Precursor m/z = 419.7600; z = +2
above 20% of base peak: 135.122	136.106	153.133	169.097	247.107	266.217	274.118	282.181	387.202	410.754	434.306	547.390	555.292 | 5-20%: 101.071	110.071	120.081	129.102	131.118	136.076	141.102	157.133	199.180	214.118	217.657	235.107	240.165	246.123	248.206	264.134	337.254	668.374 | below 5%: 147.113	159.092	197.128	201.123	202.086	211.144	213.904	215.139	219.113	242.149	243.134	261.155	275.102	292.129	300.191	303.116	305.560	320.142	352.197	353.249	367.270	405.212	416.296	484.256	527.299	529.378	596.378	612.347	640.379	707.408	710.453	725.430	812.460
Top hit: QYLPALK[Label:13C(6)]
Est. probability: 99%
Modifications: a heavy SILAC label on K7
Elemental formula: C34[13C]6H65N9O10
Monoisotopic mass: 837.5056 Da
Bond coverage: 6 of 6
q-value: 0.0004
Order taken from the database: none
Peak identities: 153.133 = y1 | 266.217 = y2 | 337.254 = y3 | 434.306 = y4 | 217.657 = y4++ | 547.390 = y5 | 710.453 = y6 | 292.129 = b2 | 405.212 = b3 | 135.122 = y1-H2O | 136.106 = y1-NH3 | 248.206 = y2-H2O | 416.296 = y4-H2O | 274.118 = b2-H2O | 275.102 = b2-NH3 | 387.202 = b3-H2O | 484.256 = b4-H2O | 555.292 = b5-H2O | 668.374 = b6-H2O | 101.071 = a1 | 264.134 = a2 | 410.754 = precursor-H2O++ | 141.102 = internal PA-CO | 169.097 = internal PA | 211.144 = internal LP | 282.181 = internal LPA | 136.076 = Imm-Y

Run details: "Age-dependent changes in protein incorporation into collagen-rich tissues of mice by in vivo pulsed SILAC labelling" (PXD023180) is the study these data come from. The sample under study is from Mus musculus. The sample: treatment: pulsed SILAC heavy lysine diet. The protease here was trypsin. The spectra were recorded with HCD fragmentation.